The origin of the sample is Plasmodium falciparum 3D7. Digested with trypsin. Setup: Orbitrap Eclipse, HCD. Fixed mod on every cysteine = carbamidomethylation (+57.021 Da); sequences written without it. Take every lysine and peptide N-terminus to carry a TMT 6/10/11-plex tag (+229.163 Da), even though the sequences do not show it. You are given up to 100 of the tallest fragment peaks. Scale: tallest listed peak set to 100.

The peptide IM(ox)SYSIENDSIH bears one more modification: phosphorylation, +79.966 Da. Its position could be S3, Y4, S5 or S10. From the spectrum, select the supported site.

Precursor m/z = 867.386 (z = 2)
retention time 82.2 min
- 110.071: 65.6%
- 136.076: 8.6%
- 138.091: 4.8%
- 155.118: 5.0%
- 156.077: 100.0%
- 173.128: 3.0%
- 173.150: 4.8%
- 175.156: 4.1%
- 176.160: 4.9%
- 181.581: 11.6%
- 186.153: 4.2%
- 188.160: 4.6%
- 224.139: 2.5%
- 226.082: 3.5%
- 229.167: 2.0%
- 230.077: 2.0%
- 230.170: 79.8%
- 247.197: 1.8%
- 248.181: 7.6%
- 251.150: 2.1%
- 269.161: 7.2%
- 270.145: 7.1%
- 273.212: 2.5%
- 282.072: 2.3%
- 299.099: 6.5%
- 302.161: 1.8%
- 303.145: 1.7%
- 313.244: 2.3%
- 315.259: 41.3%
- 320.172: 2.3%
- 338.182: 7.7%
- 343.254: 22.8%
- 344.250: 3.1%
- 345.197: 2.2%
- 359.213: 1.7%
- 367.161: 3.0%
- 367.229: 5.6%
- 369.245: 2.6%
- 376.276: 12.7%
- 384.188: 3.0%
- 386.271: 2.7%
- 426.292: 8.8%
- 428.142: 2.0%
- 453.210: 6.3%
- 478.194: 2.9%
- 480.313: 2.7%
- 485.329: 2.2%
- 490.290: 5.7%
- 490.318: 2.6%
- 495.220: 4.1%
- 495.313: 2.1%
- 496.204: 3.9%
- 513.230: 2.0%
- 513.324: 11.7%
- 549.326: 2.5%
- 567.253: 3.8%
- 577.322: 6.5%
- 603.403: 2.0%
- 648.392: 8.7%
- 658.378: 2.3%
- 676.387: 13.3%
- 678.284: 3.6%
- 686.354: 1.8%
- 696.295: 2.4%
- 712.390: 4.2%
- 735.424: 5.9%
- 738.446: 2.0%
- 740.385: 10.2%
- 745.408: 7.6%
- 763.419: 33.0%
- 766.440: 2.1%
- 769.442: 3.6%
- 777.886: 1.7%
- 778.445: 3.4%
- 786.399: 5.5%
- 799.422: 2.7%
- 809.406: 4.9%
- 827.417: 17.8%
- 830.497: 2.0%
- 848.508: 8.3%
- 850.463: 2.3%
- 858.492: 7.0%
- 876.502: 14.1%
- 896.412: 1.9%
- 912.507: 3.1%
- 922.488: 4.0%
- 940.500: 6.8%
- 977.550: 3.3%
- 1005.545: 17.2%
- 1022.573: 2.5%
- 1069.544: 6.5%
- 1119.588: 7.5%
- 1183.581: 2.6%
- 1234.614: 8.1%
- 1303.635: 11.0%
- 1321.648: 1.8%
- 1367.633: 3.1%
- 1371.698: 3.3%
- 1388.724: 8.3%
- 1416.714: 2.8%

The answer is S10, corresponding to IM(ox)SYSIENDS(ph)IH. The ions b5 at 827.417, b6 at 940.500 and b7 at 1069.544 fit S10 and not S5. It is S10, and not Y4, that fits b4 at 740.385, b5 at 827.417 and b6 at 940.500. The assignment to S10 agrees with b4 at 740.385, b5 at 827.417 and b6 at 940.500, while the assignment to S3 does not.

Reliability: near certain
Marked peaks: y1 156.077 | whole tag 230.170 | immonium H 110.071 | a1 315.259 | b5-CH4SO 763.419 | b1 343.254 | b5 827.417 | b7-CH4SO 1005.545 | b6-CH4SO 876.502 | b4-CH4SO 676.387 | b3-CH4SO 513.324 | b4 740.385 | b2-CH4SO 426.292 | immonium Y 136.076 | b9-CH4SO 1234.614 | y3-H3PO4 338.182 | b8-CH4SO 1119.588 | y2 269.161 | b6 940.500 | b7 1069.544 | b3 577.322 | y4-H3PO4 453.210 | b2 490.290 | b5-H2O 809.406 | a4 712.390 | b6-H2O 922.488 | y5-H3PO4 567.253 | a6 912.507 | b10-H3PO4 1367.633 | a5 799.422 | b8 1183.581 | a3 549.326 | y6-H3PO4 696.295 | y2-H2O 251.150 | int(ND) 230.077 | y8-H3PO4 896.412